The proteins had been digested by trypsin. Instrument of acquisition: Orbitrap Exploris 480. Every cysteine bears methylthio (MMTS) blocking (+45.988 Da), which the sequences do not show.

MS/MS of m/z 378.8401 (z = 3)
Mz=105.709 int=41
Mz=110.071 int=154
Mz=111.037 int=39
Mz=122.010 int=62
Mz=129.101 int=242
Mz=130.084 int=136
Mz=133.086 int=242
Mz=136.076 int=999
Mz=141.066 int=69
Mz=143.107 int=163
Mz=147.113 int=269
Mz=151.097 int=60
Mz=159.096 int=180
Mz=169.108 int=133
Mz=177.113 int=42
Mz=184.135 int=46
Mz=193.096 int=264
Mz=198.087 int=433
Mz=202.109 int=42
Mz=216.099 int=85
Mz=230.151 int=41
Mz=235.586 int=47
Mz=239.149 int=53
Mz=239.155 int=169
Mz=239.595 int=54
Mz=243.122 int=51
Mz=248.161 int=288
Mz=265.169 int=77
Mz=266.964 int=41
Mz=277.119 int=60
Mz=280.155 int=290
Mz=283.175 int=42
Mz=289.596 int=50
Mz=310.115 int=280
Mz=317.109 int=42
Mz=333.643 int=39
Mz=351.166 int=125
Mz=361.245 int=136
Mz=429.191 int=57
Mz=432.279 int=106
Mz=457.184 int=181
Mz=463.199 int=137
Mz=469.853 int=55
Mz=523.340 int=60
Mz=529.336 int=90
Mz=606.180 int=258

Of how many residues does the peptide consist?
It has 10 residues.

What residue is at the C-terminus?
Lysine, symbol K.

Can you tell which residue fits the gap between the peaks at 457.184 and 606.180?
Measured gap 148.996 versus residue mass 148.997: a match to cysteine (C) with methylthio (MMTS) blocking.

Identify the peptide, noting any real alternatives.
DGHFCPALTK [near certain]

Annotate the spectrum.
{"imm(H)": 110.071, "y1-H2O": 129.101, "y1-NH3": 130.084, "y1": 147.113, "y2-H2O": 230.151, "y2": 248.161, "y5^2": 265.169, "b3": 310.115, "y3": 361.245, "a4": 429.191, "y4": 432.279, "b4": 457.184, "y5": 529.336, "b5": 606.180}

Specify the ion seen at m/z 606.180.
The signal at m/z 606.180 is annotated b5: the first 5 residues (DGHFC), charge 1+.

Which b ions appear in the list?
b3, b4 and b5.